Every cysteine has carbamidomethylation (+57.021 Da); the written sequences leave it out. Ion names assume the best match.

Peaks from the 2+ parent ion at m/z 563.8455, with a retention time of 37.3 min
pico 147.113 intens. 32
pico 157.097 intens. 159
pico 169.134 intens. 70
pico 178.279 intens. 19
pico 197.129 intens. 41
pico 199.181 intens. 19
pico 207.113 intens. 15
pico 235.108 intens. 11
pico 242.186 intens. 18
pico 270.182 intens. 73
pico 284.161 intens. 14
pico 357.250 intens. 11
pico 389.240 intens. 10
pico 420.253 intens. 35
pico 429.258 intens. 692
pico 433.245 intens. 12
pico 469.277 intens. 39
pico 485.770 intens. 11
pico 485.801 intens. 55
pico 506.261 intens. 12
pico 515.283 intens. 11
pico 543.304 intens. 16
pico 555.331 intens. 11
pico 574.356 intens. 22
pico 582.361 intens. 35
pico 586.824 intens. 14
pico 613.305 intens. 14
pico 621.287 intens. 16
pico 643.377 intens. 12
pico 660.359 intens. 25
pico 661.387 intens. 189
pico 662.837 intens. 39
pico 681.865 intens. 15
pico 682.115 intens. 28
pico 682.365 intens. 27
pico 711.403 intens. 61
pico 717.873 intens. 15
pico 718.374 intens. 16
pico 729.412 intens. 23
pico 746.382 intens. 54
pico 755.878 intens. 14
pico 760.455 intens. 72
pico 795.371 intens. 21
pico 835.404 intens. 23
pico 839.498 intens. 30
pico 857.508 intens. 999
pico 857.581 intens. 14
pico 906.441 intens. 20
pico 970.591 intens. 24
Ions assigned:
m/z 147.113: y1
m/z 389.240: y3
m/z 574.356: y5
m/z 661.387: y6
m/z 760.455: y7
m/z 857.508: y8
m/z 429.258: y8^2+
m/z 970.591: y9
m/z 485.801: y9^2+
m/z 157.097: b1
m/z 270.182: b2
m/z 643.377: y6-18
m/z 839.498: y8-18
m/z 420.253: y8-18^2+
m/z 242.186: a2
m/z 555.331: p-17^2+
m/z 169.134: int PV-28
m/z 197.129: int PV
m/z 284.161: int PVS
m/z 469.277: int PVSGK
m/z 582.361: int PVSGKL
Ranked matches:
1. (carb)-LIPVSGKLEK 85%
2. other 15%
PTMs: carbamylation on the N-terminus
Chemical formula: C51H91N13O15
Mass error: +0.6 ppm
Bond coverage: 7 of 9
Neutral mass: 1125.676 Da
Order taken from the database: G6-K7, L8-E9

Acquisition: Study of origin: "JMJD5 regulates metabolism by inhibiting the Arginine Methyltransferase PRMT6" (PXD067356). The study's record names Homo sapiens and Mus musculus. The sample: genotype: JMJD5 catalytically dead mutant. Enzymatic digestion was performed using trypsin. Spectra from Orbitrap Fusion Lumos, fragmentation method HCD.